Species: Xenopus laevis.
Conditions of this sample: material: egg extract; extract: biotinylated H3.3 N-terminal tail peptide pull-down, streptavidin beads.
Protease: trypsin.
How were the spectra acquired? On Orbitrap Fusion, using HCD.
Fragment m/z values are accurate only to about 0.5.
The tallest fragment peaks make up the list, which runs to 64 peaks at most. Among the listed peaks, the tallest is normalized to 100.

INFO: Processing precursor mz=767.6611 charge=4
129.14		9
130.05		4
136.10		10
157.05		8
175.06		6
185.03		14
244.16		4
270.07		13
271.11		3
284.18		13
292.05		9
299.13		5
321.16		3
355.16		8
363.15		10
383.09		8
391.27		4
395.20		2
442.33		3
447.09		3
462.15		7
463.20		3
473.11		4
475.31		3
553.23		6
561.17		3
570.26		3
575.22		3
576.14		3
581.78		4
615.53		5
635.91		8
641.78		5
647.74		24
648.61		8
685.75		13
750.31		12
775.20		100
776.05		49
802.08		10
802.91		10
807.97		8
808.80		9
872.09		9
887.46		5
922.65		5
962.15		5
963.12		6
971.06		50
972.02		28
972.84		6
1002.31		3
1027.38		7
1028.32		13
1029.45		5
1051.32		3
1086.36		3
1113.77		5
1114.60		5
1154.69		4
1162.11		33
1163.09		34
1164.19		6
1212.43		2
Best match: AIVYQAVPGDLPTQDTKPTEAYRPPALR, probability 0.99
PTMs: none
Molecular formula: C138H219N37O42
Monoisotopic mass: 3066.6138 Da
Precursor error: +0.5 ppm
Cleavages seen: 15 of 27
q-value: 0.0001
Protein: Eukaryotic translation initiation factor 2A (eif2a.L, A0A1L8GAF3)
Residues: 425-452
Precursor neutral mass: 3066.615 Da
Residues the ladder does not order: A1-I2, A6-V7, G9-L11, T16-K17, P18-Y22, P24-L27
Ion assignments: imm Y = 136.10, a2 or y1-H2O = 157.05, y1 = 175.06, b2 = 185.03, y2-H2O = 270.07, b3 = 284.18, y6++ = 355.16, b4 = 447.09, y5 = 553.23, b5 = 575.22, y11++ = 635.91, y17+++ = 647.74, y13++ = 750.31, y21+++ = 775.20, y14++ = 807.97, y15++ = 872.09, y16++ = 922.65, y17++ = 971.06, y20++ = 1113.77, y21++ = 1162.11